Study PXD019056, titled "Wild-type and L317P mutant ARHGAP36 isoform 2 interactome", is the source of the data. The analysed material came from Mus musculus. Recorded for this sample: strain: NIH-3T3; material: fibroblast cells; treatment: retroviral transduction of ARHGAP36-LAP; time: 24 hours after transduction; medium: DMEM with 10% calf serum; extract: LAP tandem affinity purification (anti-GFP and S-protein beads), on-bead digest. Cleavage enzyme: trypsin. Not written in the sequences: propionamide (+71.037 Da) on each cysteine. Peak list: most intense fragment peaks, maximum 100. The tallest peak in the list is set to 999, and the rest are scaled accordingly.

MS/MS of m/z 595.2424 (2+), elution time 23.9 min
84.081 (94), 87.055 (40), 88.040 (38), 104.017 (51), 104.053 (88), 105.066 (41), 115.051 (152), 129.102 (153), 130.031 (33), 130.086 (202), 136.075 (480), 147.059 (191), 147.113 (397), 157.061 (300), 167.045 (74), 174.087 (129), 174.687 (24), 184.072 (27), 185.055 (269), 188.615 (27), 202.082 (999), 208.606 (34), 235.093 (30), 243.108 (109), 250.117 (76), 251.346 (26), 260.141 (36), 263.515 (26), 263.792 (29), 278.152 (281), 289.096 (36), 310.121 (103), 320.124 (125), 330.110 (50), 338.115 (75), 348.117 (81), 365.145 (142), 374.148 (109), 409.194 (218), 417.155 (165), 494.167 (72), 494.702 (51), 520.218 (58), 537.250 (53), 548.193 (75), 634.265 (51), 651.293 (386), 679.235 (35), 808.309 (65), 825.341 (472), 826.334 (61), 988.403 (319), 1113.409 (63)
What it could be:
  SNYCNQMMK (prob. 99%)
Molecular formula: C47H76N14O16S3 | Error: -2.0 ppm | From protein: Ribonuclease pancreatic (RNASE1, P61823) | Protein positions: 49-57 | Taxon: Bos taurus | Specificity: one end was not made by the enzyme | Stretches of unproven order: S1-N2
Fragment assignments: 147.113 -> y1, 278.152 -> y2, 409.194 -> y3, 537.250 -> y4, 651.293 -> y5, 825.341 -> y6, 988.403 -> y7, 494.702 -> y7^2, 202.082 -> b2, 365.145 -> b3, 129.102 -> y1-18, 130.086 -> y1-17, 260.141 -> y2-18, 634.265 -> y5-17, 808.309 -> y6-17, 184.072 -> b2-18, 185.055 -> b2-17, 348.117 -> b3-17, 174.087 -> a2, 243.108 -> internal-NQ, 289.096 -> internal-CN, 310.121 -> internal-YC-28, 338.115 -> internal-YC, 374.148 -> internal-NQM, 417.155 -> internal-CNQ, 548.193 -> internal-CNQM, 84.081 -> imm. K-17, 87.055 -> imm. N, 104.053 -> imm. M, 136.075 -> imm. Y